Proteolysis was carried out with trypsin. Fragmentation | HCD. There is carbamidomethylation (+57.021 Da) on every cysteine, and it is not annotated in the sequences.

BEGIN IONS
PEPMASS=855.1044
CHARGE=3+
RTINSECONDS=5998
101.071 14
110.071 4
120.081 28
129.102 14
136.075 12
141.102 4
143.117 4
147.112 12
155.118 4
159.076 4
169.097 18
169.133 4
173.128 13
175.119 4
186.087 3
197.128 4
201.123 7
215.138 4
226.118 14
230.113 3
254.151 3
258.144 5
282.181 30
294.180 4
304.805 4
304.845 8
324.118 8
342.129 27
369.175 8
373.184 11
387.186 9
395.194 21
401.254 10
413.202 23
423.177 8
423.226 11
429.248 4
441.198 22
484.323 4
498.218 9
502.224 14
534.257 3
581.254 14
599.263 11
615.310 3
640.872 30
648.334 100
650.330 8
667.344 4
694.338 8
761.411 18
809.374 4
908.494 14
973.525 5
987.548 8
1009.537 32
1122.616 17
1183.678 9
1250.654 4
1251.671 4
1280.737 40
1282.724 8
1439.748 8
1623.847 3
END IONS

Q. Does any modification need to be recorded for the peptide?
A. Yes. Modification list: cyclisation to pyroglutamate on the N-terminus.

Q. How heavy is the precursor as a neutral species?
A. Neutral mass: 2562.291 Da; formula: (m/z − 1.00728) × 3.

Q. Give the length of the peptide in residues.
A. 24 residues.

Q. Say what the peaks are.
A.
101.071 immonium Q
120.081 immonium F
129.102 y1-H2O
147.112 y1
159.076 int GT
173.128 int TV-CO
186.087 int GGA
197.128 int TL-H2O
201.123 int TV
215.138 int TL
226.118 int PQ
230.113 int TQ
258.144 y2-H2O
324.118 b3-H2O
342.129 b3
373.184 int PQF
387.186 int ETVG
413.202 a4
423.226 y3
441.198 b4
498.218 b5
534.257 y4-NH3
581.254 b6-H2O
599.263 b6
648.334 y5
694.338 b7-H2O
761.411 y6
809.374 b8-H2O
908.494 y7
1009.537 y8
1122.616 y9
1250.654 y10
1623.847 y15

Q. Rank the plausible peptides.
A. (pyro)-QETVGTLDLGGASTQITFLPQFEK
Confidence: 99%

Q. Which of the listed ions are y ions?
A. y1, y3, y5, y6, y7, y8, y9, y10 and y15.

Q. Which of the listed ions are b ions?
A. b3, b4, b5 and b6.

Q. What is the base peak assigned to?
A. Identity of m/z 648.334: y5 - the last 5 residues (PQFEK), charge 1+.

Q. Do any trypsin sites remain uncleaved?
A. Missed cleavages: none.